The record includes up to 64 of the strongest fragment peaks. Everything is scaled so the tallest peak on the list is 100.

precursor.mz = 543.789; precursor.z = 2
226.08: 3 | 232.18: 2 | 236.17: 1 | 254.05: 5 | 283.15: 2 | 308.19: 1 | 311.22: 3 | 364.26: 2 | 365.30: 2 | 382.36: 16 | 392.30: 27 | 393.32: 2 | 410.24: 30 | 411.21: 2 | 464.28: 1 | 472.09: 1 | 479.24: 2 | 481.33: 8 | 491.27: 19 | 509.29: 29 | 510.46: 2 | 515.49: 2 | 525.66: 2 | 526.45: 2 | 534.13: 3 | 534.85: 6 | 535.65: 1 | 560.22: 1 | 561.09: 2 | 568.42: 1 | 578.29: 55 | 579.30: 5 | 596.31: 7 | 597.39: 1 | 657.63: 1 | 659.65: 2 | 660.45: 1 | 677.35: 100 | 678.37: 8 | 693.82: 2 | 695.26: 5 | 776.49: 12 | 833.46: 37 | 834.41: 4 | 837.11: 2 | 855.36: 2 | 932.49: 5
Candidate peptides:
- GPVGVVSVC[+57.0215]GR [0.99]
Matched intensity: 90%; Bonds covered: 7 of 10; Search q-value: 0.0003
Annotated peaks: 232.18 y2 | 491.27 y4 | 578.29 y5 | 677.35 y6 | 776.49 y7 | 833.46 y8 | 932.49 y9 | 254.05 b3 | 311.22 b4 | 410.24 b5 | 509.29 b6 | 596.31 b7 | 226.08 a3 | 382.36 a5 | 481.33 a6 | 392.30 y3 or b5-H2O | 534.85 p-H2O^2 | 411.21 b5 isotope | 510.46 b6 isotope | 579.30 y5 isotope | 597.39 b7 isotope | 678.37 y6 isotope | 834.41 y8 isotope

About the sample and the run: Organism: Oryza sativa. Shotgun proteogenomics of undifferentiated cultured rice cells to build a proteome database that maps peptides to the rice genome and finds novel gene features. Tryptic digests were analysed unfractionated or after strong cation exchange or isoelectric focusing fractionation. Enzyme used for proteolysis: trypsin. The experiment used LTQ Orbitrap as its mass spectrometer. Fragments were measured at unit resolution, so match them within 0.5 m/z.